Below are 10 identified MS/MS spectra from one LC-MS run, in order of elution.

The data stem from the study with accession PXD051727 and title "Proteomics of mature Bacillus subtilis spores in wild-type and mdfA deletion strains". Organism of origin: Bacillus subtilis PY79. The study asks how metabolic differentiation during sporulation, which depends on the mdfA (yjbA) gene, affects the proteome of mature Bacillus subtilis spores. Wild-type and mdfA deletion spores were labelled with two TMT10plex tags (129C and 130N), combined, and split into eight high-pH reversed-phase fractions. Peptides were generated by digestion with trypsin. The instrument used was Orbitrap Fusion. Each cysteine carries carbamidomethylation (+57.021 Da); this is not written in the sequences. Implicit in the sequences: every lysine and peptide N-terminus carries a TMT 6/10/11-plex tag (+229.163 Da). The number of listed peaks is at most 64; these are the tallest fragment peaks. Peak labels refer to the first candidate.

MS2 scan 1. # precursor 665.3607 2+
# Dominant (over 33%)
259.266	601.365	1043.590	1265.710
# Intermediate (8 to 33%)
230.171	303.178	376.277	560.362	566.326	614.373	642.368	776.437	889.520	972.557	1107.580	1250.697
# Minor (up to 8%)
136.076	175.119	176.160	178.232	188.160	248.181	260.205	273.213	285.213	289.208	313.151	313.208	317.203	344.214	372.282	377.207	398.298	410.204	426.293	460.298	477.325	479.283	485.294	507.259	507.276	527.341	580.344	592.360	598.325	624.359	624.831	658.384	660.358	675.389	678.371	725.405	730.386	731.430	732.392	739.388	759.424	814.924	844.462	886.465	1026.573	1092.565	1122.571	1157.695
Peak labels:
230.171 → whole tag
376.277 → y1
377.207 → b1
426.293 → b2-CH4SO
460.298 → y2-NH3
477.325 → y2
527.341 → b3-CH4SO
560.362 → y3-CH4SO
624.359 → y3
642.368 → b4-CH4SO
675.389 → y4-CH4SO
739.388 → y4
776.437 → y5-CH4SO
889.520 → y6-CH4SO
Assignment: M[+15.9949]LTDM[+15.9949]TK
Posterior probability: 90%
Also possible: none found
PTMs: oxidation on M1 and oxidation on M5; Cleavages seen: 5 of 6; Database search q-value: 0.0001; From protein: Aerobic glycerol-3-phosphate dehydrogenase (glpD, P18158)

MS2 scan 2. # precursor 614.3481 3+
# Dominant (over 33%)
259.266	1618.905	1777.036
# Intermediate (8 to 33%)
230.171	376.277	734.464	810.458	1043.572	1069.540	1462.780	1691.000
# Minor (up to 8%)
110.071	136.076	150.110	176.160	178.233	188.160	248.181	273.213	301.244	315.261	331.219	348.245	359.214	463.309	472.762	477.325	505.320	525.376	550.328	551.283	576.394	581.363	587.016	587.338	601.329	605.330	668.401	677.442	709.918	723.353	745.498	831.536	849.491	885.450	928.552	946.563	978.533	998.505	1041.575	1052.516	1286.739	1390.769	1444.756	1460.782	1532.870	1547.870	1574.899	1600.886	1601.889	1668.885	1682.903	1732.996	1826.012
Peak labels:
230.171 → whole tag
331.219 → a1
359.214 → b1
376.277 → y1
463.309 → y2
576.394 → y3
668.401 → y8++
677.442 → y4
734.464 → y5
849.491 → y6
928.552 → b4-CH4SO
978.533 → y7
Assignment: EM[+15.9949]KEDGTLSK
Posterior probability: 90%
Also possible: none found
PTMs: oxidation on M2; Cleavages seen: 9 of 9; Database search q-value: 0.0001; From protein: L-cystine-binding protein TcyA (tcyA, P42199)

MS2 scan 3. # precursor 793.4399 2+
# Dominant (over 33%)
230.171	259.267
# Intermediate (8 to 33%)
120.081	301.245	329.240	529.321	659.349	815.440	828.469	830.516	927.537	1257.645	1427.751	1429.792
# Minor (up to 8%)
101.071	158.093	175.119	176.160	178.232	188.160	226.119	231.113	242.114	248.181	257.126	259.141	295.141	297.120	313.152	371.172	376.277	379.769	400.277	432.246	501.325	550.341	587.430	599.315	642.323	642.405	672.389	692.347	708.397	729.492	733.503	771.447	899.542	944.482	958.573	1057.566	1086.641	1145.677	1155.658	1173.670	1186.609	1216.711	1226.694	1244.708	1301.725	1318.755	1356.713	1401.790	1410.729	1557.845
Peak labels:
158.093 → y1-NH3
175.119 → y1
226.119 → internal-PGA
230.171 → whole tag
259.141 → y2-NH3
301.245 → a1
313.152 → internal-PGAS
329.240 → b1
400.277 → b2
501.325 → a3
529.321 → b3
642.323 → y7-NH3
642.405 → b4
659.349 → y7
771.447 → b5
815.440 → y9
828.469 → b6
899.542 → a7
927.537 → b7
944.482 → y10
1057.566 → y11
1186.609 → y12
1257.645 → y13
Assignment: VAELEGVPGASATR
Posterior probability: 99%
Also possible: none found
PTMs: only the fixed ones; Cleavages seen: 8 of 13; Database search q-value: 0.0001; From protein: Ribose import binding protein RbsB (rbsB, P36949)

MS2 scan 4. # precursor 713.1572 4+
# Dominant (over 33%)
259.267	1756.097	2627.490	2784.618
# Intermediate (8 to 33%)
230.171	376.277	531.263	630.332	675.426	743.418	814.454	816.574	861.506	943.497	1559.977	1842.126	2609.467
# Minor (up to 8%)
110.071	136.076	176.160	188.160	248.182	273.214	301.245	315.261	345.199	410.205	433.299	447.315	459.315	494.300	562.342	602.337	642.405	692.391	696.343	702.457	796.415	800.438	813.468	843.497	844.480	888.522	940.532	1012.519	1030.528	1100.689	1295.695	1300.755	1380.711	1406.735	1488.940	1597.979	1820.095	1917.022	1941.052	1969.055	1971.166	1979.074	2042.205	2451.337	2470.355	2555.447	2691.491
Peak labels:
230.171 → whole tag
345.199 → b1
376.277 → y1
531.263 → b3
602.337 → a4
630.332 → b4
743.418 → b5
814.454 → b6
816.574 → y3-CH4SO
943.497 → b7
1012.519 → b8-H2O
1030.528 → b8
1488.940 → y7-CH4SO
1559.977 → y8-CH4SO
1756.097 → y10-CH4SO
1820.095 → y10
Assignment: DGEVLAESPVAAKEDM[+15.9949]KK
Posterior probability: 90%
Also possible: none found
PTMs: oxidation on M16; Cleavages seen: 8 of 17; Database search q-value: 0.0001; From protein: D-alanyl-D-alanine carboxypeptidase DacF (dacF, P38422)

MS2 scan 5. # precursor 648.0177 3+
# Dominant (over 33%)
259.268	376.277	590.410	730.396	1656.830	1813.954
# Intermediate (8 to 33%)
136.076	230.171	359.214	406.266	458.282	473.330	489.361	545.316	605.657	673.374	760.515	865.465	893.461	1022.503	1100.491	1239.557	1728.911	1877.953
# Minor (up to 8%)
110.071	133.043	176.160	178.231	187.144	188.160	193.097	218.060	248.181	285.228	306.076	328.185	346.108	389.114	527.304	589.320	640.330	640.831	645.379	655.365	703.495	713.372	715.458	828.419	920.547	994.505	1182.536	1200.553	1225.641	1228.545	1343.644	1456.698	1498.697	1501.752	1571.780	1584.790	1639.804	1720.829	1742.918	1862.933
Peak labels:
133.043 → imm C(cam)
136.076 → imm Y
218.060 → internal-CG
230.171 → whole tag
359.214 → b1
376.277 → y1
458.282 → b2
489.361 → y2
527.304 → b3-H2O
545.316 → b3
590.410 → y3
645.379 → a4
655.365 → b4-H2O
673.374 → b4
703.495 → y4
713.372 → b5-NH3
730.396 → b5
760.515 → y5
865.465 → a6
893.461 → b6
920.547 → y6
994.505 → a7
1022.503 → b7
1182.536 → b8
1239.557 → b9
Assignment: EVSQGYECGITIK
Posterior probability: 99%
Also possible: none found
PTMs: only the fixed ones; Cleavages seen: 12 of 12; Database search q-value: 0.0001; From protein: Translation initiation factor IF-2 (infB, P17889)

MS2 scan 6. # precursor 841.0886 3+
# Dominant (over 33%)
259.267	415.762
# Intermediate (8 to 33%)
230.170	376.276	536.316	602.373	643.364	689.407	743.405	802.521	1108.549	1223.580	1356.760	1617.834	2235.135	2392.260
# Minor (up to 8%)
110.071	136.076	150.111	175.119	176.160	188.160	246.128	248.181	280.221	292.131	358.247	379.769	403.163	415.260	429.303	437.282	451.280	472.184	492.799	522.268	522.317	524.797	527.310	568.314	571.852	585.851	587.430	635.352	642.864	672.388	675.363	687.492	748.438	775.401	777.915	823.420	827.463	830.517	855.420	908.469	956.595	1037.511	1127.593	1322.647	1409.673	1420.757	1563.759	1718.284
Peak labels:
136.076 → imm Y
175.119 → y1
230.170 → whole tag
358.247 → b2++
415.762 → b3++
451.280 → b4++
522.268 → y4-CH4SO
524.797 → b5++
568.314 → b6++
587.430 → b1
635.352 → y5-CH4SO
675.363 → b8++
687.492 → a2
748.438 → y6-CH4SO
775.401 → b10++
802.521 → a3
830.517 → b3
855.420 → b11++
908.469 → y7-CH4SO
1037.511 → y8-CH4SO
1108.549 → y9-CH4SO
1223.580 → y10-CH4SO
1322.647 → y11-CH4SO
1356.760 → b9-CH4SO
1409.673 → y12-CH4SO
1420.757 → b9
Assignment: KQDAM[+15.9949]SVDAECILTYM[+15.9949]R
Posterior probability: 99%
Also possible: none found
PTMs: oxidation on M5 and oxidation on M16; Cleavages seen: 11 of 16; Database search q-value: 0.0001; From protein: Uncharacterized protein YitL (yitL, O06747)

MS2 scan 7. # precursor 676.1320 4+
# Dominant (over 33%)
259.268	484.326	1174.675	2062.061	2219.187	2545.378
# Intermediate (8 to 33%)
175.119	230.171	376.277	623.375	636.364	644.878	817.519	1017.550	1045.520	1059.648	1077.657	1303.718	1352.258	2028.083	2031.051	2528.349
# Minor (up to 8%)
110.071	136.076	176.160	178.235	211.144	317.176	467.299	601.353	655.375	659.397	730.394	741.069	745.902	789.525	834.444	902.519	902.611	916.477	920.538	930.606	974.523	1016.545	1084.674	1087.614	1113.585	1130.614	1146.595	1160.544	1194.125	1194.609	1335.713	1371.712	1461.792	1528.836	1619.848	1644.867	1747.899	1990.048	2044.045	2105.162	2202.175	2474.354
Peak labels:
175.119 → y1
230.171 → whole tag
467.299 → y4-NH3
484.326 → y4
789.525 → a3
817.519 → b3
902.611 → a4
930.606 → b4
1059.648 → b5
1084.674 → y7
1528.836 → y10
Assignment: TKEIENEWEQKDPLVR
Posterior probability: 90%
Also possible: none found
PTMs: only the fixed ones; Cleavages seen: 7 of 15; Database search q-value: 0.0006; From protein: Pyruvate dehydrogenase E1 component subunit alpha (pdhA, P21881)

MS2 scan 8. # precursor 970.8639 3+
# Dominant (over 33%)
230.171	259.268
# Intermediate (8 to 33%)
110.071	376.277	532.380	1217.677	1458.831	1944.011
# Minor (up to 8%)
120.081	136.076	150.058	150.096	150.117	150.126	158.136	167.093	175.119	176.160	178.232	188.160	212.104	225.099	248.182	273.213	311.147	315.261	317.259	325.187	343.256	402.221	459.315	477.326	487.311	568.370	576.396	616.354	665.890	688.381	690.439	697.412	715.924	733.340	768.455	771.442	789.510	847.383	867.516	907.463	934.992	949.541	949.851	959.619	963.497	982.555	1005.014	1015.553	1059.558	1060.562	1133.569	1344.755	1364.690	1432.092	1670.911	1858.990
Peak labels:
230.171 → whole tag
376.277 → y1
459.315 → a3
477.326 → y2
487.311 → b3
576.396 → y3
616.354 → b4
665.890 → b8++
690.439 → y4
789.510 → y5
959.619 → y7
1217.677 → b7
1458.831 → b9
1670.911 → b11-CH4SO
1944.011 → b14-CH4SO
Assignment: SGLEKEDLQM[+15.9949]ESEGIVNVTK selected as M+1
Posterior probability: 90%
Also possible: none found
PTMs: oxidation on M10; Cleavages seen: 11 of 19
Apparently also in the isolation window: LPQEAVNHQETYLNQDELTSHIQAYDEQM[+15.9949]SEYM[+15.9949]NKR (5+, m/z 969.46): y1 175.119, y2 532.380, b3 568.370, b4 697.412, b5 768.455, b6 867.516

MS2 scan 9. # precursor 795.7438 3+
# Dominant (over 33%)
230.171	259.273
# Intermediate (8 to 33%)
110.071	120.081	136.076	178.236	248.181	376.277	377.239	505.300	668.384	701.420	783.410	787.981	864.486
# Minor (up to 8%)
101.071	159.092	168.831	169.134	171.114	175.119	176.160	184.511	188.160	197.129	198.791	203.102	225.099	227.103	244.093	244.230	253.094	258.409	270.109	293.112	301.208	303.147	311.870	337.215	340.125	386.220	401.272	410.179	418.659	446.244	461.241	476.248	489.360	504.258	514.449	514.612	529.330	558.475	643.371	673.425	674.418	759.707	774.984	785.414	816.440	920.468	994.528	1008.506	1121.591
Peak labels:
101.071 → imm Q
110.071 → imm H
120.081 → imm F
136.076 → imm Y
230.171 → whole tag
340.125 → internal-SHD
376.277 → y1
377.239 → b1
504.258 → y6++
505.300 → b2
668.384 → y3
673.425 → a4
701.420 → b4
783.410 → y4
864.486 → b5
920.468 → y5
1121.591 → b7
Assignment: FQPVYEQSGLSHDYEK
Posterior probability: 99%
Also possible: none found
PTMs: only the fixed ones; Cleavages seen: 10 of 15; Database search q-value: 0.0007; From protein: 2-oxoglutarate dehydrogenase E1 component (odhA, P23129)

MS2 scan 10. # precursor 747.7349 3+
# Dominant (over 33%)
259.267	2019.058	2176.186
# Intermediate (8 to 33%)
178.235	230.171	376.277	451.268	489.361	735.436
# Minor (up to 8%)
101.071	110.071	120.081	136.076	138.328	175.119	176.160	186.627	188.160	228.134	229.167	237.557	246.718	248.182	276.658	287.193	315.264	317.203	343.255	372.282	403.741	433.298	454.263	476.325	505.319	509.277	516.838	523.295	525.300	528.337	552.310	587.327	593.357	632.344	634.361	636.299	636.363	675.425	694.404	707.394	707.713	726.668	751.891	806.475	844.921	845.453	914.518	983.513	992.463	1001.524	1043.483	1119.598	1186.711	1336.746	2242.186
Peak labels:
110.071 → imm H
120.081 → imm F
230.171 → whole tag
317.203 → b1
376.277 → y1
403.741 → b6++
454.263 → b2
505.319 → y2
525.300 → b3
634.361 → y3
735.436 → b5
806.475 → b6
845.453 → y5
Assignment: SHAPLAIGGFTDPNEEK
Posterior probability: 99%
Also possible: none found
PTMs: only the fixed ones; Cleavages seen: 9 of 16; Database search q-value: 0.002; From protein: Putative cytochrome bd menaquinol oxidase subunit I (ythA, C0SP90)